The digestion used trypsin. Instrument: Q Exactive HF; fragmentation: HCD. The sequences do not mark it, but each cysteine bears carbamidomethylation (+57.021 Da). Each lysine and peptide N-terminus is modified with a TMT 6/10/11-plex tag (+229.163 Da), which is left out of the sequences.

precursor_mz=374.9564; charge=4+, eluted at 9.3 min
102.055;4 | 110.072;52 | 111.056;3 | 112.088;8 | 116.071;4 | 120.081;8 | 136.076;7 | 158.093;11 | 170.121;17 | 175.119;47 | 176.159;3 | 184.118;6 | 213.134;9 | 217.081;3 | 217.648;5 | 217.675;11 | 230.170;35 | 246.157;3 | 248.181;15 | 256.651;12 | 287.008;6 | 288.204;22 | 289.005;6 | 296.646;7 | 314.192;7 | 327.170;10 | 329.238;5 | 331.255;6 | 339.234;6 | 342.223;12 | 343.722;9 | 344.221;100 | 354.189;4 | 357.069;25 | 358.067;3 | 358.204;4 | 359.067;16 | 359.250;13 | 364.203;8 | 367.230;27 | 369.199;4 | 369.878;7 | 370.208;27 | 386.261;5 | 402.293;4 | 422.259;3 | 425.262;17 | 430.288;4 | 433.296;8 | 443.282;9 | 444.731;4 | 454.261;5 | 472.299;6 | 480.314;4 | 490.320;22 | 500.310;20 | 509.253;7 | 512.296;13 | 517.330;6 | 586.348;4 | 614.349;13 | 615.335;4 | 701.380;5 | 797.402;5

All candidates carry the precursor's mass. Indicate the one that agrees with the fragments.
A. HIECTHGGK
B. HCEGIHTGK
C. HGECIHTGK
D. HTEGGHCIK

Option A.

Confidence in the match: high, 99%
Ions assigned:
| m/z | ion |
|---|---|
| 102.06 | imm E |
| 110.07 | imm H |
| 184.12 | b1^2+ |
| 230.17 | tag ion |
| 314.19 | y4^2+ |
| 339.23 | a1 |
| 359.25 | y1-17 |
| 367.23 | b1 |
| 433.30 | y2 |
| 444.73 | y6^2+ |
| 480.31 | b2 |
| 490.32 | y3 |
| 509.25 | y7^2+ |
Apparently also in the isolation window: VGGGNSHLR [z=3] - y1 175.12, y2 288.20, b2 386.26, y3 425.26, b3 443.28, y4 512.30, b5 614.35, b6 701.38, y8 797.40